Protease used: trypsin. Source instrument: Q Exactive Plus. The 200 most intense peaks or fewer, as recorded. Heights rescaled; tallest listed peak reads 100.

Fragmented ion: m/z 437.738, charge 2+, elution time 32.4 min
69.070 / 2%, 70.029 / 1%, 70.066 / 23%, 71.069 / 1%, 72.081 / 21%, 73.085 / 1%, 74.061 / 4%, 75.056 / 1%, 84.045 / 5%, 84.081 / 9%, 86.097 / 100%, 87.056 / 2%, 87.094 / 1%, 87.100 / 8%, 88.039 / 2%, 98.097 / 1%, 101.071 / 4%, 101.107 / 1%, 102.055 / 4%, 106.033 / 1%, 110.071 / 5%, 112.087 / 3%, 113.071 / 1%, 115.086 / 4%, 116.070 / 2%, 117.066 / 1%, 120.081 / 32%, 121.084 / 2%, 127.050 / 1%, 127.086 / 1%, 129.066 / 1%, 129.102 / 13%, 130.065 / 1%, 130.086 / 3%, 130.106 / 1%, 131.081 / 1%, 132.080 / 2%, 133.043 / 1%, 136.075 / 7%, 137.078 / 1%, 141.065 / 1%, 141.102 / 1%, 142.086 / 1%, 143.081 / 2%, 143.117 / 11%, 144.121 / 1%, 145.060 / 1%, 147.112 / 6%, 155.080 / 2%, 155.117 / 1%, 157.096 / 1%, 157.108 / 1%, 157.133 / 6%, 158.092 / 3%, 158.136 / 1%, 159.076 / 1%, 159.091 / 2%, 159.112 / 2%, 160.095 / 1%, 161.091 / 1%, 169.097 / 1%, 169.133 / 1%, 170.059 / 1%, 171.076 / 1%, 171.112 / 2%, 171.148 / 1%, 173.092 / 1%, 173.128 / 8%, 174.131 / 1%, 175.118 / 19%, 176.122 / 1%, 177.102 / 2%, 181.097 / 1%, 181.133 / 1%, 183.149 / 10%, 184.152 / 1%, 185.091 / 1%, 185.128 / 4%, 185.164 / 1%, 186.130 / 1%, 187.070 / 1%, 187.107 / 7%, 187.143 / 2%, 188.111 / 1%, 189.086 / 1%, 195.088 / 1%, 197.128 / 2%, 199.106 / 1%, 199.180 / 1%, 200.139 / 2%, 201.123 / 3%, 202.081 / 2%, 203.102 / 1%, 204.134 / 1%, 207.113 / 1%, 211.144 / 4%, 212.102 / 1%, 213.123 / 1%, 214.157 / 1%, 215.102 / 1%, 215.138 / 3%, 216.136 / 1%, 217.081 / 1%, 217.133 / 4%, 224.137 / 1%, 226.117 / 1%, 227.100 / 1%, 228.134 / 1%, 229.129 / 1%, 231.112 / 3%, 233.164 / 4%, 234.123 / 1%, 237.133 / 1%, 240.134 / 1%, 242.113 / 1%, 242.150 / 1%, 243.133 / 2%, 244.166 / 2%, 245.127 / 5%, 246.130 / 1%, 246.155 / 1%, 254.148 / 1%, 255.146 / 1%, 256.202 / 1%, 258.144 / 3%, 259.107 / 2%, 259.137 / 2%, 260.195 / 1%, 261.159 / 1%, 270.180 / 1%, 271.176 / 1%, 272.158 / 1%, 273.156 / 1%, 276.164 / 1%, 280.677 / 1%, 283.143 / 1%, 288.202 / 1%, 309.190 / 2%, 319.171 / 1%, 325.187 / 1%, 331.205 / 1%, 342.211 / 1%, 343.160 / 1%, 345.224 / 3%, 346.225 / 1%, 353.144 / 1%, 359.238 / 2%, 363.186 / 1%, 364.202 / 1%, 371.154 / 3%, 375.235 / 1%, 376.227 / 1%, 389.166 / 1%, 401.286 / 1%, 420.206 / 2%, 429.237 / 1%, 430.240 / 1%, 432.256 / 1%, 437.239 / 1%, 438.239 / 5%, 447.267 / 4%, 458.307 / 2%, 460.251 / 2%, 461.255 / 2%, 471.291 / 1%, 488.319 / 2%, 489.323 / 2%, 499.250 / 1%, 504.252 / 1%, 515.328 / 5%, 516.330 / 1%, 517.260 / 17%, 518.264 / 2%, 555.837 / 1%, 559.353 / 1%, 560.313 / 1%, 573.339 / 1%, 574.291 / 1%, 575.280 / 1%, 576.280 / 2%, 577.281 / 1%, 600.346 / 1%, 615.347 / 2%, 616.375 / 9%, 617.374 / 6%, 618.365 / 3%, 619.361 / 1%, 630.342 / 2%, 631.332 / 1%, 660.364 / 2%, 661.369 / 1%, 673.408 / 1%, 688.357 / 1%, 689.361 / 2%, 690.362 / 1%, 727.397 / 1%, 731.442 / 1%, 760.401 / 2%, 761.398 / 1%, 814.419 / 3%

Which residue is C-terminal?
Lysine [K].

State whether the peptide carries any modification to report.
No, there is none to report.

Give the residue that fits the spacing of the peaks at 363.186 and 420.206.
Peak-to-peak difference 57.020; matches glycine (G), residue mass 57.021.

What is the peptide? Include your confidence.
1) FPIPGSEK (confidence 0.95)

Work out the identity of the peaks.
70.066 [imm(P)]; 71.069 [imm(P) iso1]; 84.045 [imm(E-H2O)]; 84.081 [imm(K-NH3)]; 86.097 [imm(L/I)]; 87.100 [imm(L/I) iso1]; 101.107 [imm(K)]; 102.055 [imm(E)]; 117.066 [internal GS-CO]; 120.081 [imm(F)]; 121.084 [imm(F) iso1]; 127.050 [internal GS-H2O]; 127.086 [internal PG-CO]; 129.102 [y1-H2O]; 130.086 [y1-NH3]; 130.106 [y1-H2O iso1]; 145.060 [internal GS]; 147.112 [y1]; 155.080 [internal PG]; 183.149 [internal PI-CO]; 184.152 [internal PI-CO iso1]; 189.086 [internal SE-CO]; 211.144 [internal PI]; 217.081 [internal SE]; 217.133 [a2]; 242.113 [internal PGS]; 245.127 [b2]; 246.130 [b2 iso1]; 258.144 [y2-H2O]; 259.137 [y5++]; 363.186 [y3]; 364.202 [y7++]; 371.154 [internal PGSE]; 420.206 [y4]; 499.250 [y5-H2O]; 517.260 [y5]; 518.264 [y5 iso1]; 630.342 [y6]; 727.397 [y7]

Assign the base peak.
The ion at m/z 86.097 is imm(L/I), corresponding to the immonium ion of leucine or isoleucine.

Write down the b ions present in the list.
b2.

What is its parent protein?
Purine permease (PHATRDRAFT_52619, B7GBV6), residues 106 to 113.

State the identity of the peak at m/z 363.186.
m/z 363.186 is identified as y3, representing the last 3 residues (SEK), charge 1+.